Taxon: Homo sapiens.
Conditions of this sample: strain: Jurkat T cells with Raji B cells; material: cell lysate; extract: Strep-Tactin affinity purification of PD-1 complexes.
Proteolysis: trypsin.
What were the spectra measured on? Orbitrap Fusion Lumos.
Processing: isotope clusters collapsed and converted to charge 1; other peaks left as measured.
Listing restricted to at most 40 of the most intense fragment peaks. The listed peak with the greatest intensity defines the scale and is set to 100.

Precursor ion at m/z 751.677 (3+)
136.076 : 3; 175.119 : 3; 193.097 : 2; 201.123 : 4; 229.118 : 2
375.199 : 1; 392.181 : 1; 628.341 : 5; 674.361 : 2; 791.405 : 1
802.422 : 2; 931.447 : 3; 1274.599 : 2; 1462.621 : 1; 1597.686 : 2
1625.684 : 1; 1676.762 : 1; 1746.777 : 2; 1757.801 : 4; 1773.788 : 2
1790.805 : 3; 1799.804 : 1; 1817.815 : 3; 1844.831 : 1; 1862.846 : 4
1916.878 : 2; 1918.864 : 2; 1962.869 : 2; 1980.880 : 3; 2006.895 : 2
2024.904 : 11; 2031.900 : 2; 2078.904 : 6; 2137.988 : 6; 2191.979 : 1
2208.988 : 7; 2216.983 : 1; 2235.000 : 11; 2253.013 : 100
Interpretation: no peptide assigned
Observed mass: 2252.009 Da